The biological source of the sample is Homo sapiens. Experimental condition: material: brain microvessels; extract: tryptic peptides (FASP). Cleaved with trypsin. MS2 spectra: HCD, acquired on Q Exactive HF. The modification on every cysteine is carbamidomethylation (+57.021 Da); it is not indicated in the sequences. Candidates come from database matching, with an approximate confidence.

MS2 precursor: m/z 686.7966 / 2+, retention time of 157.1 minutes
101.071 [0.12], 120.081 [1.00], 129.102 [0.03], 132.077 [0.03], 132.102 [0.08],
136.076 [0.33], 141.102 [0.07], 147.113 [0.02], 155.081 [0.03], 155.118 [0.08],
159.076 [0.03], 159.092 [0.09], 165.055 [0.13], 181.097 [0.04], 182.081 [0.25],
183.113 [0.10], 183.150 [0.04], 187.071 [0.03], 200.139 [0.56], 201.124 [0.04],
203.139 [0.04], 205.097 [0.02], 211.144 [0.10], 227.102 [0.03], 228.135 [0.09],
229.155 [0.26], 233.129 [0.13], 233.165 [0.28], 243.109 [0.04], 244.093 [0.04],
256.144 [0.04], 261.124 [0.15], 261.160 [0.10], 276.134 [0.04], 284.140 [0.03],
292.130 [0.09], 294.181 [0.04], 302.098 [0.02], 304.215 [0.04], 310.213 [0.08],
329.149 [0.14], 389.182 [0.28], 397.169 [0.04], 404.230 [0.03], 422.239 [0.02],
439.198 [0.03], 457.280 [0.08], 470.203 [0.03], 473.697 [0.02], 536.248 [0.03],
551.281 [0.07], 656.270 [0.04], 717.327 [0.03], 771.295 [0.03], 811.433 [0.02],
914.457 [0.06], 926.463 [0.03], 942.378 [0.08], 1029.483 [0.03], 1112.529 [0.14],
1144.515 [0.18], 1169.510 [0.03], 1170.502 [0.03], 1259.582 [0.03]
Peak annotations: {"182.081": "y1", "329.149": "y2", "717.327": "y5", "187.071": "b2", "244.093": "b3", "656.270": "b6", "439.198": "y3-H2O", "159.076": "a2", "389.182": "PYQ internal", "470.203": "GPWE internal", "536.248": "PYQF internal", "101.071": "imm(Q)", "120.081": "imm(F)", "136.076": "imm(Y)", "159.092": "imm(W)"}
Ranked matches:
1. ADGPWEPYQFY [favoured]